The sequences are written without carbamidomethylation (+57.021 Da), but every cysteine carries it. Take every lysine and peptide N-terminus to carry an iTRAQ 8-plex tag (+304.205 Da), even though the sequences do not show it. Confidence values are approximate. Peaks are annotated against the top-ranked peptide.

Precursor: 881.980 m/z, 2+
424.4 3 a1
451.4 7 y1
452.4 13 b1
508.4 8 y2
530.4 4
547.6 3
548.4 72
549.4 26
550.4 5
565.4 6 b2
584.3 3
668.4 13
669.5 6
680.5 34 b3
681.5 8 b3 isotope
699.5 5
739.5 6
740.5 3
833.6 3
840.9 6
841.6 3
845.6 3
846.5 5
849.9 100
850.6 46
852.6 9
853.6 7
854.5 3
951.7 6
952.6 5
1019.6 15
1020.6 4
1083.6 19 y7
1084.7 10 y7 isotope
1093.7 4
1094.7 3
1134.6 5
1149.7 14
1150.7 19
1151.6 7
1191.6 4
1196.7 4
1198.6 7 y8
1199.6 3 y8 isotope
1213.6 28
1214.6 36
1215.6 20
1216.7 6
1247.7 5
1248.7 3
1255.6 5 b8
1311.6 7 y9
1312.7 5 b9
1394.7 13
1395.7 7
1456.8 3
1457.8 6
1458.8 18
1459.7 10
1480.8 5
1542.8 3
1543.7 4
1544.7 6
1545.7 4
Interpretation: FIDGEM(ox)LEGK
How sure: highly likely, 90%
Modified residues: oxidation on M6
Explained intensity: 18%
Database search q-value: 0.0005
Precursor neutral mass: 1761.945 Da
Stretches of unproven order: G4-E8

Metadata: Origin (species): Rattus rattus. Sample details: material: INS-1E insulinoma cells; strain: INS-1E. The protein sample was treated with trypsin for digestion. MS instrument: LTQ Orbitrap Velos | fragmentation: CID. MS2 resolution: low (0.5 m/z tolerance).